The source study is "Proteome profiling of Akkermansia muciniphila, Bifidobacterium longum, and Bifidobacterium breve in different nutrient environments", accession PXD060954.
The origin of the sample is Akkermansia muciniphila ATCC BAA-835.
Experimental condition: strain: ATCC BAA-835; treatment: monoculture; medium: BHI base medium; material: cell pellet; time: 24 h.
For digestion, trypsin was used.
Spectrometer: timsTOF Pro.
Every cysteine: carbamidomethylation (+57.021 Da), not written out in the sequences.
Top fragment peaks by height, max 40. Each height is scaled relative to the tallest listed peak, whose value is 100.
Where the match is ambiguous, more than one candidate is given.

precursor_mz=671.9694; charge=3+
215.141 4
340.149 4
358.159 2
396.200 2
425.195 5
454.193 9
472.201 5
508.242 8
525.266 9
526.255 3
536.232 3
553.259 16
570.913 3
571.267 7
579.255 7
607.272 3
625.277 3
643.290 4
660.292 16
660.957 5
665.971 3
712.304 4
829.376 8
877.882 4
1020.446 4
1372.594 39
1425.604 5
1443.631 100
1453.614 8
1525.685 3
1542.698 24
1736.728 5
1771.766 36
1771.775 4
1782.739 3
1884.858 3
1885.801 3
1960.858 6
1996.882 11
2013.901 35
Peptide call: ELDNVASQHPDICEQMK, 0.99
Modified residues: only the fixed ones; Molecular formula: C82H132N24O31S2; Theoretical neutral mass: 2012.8932 Da; Matched intensity: 68%; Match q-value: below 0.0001; Protein: Sulfatase (Amuc_0121, B2ULS2); Protein's organism: Akkermansia muciniphila; Neutral mass: 2012.886 Da; Order not shown by the fragments: P10-K17
Fragment matches:
1020.446 → y8
579.255 → y9 2+
643.290 → y10 2+
1372.594 → y11
1443.631 → y12
1542.698 → y13
1771.775 → y15
1884.858 → y16
358.159 → b3
472.201 → b4
571.267 → b5
1425.604 → y12-H2O
1525.685 → y13-NH3
877.882 → y15-NH3 2+
340.149 → b3-H2O
454.193 → b4-H2O
553.259 → b5-H2O
625.277 → b6-NH3
712.304 → b7-NH3
215.141 → a2
665.971 → p-H2O 3+
2013.901 → p